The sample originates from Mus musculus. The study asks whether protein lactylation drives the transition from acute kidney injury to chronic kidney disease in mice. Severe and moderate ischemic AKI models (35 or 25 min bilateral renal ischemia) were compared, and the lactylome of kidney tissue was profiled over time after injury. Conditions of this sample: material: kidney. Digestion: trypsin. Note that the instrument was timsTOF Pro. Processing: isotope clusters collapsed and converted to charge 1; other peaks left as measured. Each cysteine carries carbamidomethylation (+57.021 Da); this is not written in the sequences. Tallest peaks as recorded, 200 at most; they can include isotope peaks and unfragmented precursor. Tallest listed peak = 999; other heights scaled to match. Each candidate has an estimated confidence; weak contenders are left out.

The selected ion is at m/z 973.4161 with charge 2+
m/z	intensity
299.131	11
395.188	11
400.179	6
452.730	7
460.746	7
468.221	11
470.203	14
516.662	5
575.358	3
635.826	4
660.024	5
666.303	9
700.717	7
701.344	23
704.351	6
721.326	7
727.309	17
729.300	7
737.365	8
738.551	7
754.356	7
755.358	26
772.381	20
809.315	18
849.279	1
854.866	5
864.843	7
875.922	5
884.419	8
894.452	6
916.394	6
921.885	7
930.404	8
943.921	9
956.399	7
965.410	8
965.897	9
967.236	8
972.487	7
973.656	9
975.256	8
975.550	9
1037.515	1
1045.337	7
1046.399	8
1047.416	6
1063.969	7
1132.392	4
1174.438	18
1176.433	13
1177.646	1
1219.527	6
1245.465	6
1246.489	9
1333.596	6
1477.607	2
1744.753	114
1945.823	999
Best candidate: SNPTSK(hib)AECSAEQCYK
Estimated probability: 0.40
Other possibilities: something unlisted (0.60)
Measured neutral mass: 1944.818 Da
Fragment annotation: 1945.823 precursor, 1744.753 y14, 755.358 b7-NH3, 701.344 b6, 772.381 b7, 1174.438 y9, 727.309 y5, 470.203 y3, 299.131 b3, 754.356 b7-H2O, 1219.527 b11, 1245.465 y10, 400.179 b4